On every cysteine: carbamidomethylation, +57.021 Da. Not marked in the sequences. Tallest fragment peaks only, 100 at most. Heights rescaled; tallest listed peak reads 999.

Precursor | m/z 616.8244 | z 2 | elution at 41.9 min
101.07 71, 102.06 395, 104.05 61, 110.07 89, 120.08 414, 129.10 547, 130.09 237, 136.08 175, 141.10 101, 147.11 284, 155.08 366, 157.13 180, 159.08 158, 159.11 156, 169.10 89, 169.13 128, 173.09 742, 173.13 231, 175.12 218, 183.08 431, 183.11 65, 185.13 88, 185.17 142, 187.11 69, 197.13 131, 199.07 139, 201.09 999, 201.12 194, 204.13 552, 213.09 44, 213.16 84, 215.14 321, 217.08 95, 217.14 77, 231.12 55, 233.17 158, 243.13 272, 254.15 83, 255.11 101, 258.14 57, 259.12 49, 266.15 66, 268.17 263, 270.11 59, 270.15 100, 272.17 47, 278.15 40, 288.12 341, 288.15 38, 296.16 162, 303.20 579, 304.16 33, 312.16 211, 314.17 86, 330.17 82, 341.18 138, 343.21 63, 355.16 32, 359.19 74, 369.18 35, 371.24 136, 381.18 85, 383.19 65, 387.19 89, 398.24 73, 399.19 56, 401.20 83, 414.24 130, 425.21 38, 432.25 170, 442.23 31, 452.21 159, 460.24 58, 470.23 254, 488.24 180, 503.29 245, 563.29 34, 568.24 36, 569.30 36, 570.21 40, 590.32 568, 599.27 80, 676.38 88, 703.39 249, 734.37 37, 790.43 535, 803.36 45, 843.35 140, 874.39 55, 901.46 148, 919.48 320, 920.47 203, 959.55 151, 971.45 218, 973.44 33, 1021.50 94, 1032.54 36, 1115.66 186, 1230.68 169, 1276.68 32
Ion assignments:
mz,ion
102.06,a1
129.10,y1-H2O
130.09,y1-NH3
147.11,y1
157.13,internal AI-CO
159.08,internal SA
173.09,a2
173.13,internal SL-CO
183.08,b2-H2O
183.11,internal SL-H2O
185.13,internal AI
187.11,y2-NH3
199.07,internal ES-H2O
201.09,b2
201.12,internal SL
204.13,y2
215.14,internal IE-CO
217.08,internal ES
243.13,internal IE
270.11,internal SAE-H2O
270.15,internal SLS-H2O
288.12,internal SAE
288.15,internal SLS
296.16,b3-H2O
303.20,y3
312.16,internal IES-H2O
314.17,b3
330.17,internal IES
359.19,internal SLSA
387.19,internal SAEV
401.20,internal AIES
414.24,y4-H2O
425.21,b4-H2O
432.25,y4
460.24,y9^2
503.29,y5
590.32,y6
703.39,y7
790.43,y8
901.46,y9-H2O
919.48,y9
Match: EAIESLSAEVGK
How sure: 99%
Lower-ranked matches: none
Modifications: none
Elemental formula: C52H89N13O21
Calculated mass: 1231.6296 Da
Mass error: +3.8 ppm
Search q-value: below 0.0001
Protein match: Methyl-accepting transducer domain-containing protein (HMPREF9195_00031, A0AA87NP90)
Measured neutral mass: 1231.634 Da
Order not shown by the fragments: E1-A2

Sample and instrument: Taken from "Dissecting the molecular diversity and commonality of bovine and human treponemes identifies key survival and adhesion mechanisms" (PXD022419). The sample: material: cell pellet. Digestion was done with trypsin. Note that the instrument was Q Exactive.